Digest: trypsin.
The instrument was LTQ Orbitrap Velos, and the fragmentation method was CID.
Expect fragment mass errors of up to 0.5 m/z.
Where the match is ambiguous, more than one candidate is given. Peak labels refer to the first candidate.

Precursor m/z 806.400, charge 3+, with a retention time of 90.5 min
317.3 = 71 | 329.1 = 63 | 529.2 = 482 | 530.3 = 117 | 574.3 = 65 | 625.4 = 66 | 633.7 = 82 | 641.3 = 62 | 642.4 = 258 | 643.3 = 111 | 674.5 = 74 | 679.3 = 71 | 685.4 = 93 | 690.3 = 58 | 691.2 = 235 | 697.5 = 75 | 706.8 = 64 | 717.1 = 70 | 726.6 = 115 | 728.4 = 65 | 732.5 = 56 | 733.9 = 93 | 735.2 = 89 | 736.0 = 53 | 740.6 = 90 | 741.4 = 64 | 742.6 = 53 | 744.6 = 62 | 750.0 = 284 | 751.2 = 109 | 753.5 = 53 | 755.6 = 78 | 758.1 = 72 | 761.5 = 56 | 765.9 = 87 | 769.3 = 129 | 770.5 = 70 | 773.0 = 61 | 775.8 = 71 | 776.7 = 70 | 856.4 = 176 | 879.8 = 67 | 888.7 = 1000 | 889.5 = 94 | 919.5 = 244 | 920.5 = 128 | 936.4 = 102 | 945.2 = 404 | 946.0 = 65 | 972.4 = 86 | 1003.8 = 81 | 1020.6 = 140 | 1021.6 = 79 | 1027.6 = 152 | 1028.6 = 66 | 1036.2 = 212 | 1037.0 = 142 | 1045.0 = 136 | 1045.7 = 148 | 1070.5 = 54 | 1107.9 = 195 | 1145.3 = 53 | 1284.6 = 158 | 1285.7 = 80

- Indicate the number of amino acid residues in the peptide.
  23 residues.

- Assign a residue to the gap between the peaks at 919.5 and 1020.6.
  The residue mass of threonine (T) is 101.0, which matches the gap of 101.1.

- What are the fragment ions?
  317.3 is y3 | 529.2 is y5 | 642.4 is y6 | 919.5 is y8 | 1020.6 is y9 | 1045.0 is y19^2 | 329.1 is b4 | 641.3 is b7 | 769.3 is b8 | 856.4 is b9 | 1284.6 is b13 | 750.0 is b15^2 | 888.7 is b17^2 | 945.2 is b18^2 | 1107.9 is b21^2 | 625.4 is y6-17 | 1036.2 is y19-18^2 | 633.7 is b13-18^2 | 690.3 is b14-18^2 | 530.3 is y5+i | 643.3 is y6+i | 770.5 is b8+i | 920.5 is y8+i | 1021.6 is y9+i | 1285.7 is b13+i

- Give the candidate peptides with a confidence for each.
  - AEGAPSQQSPTTELTNYLPDLGK	very high

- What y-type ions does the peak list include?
  y3, y5, y6, y8, y9 and y19.

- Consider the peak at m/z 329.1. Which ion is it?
  m/z 329.1 is b4: the first 4 residues (AEGA), charge 1+.

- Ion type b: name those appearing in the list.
  b4, b7, b8, b9, b13, b15, b17, b18 and b21.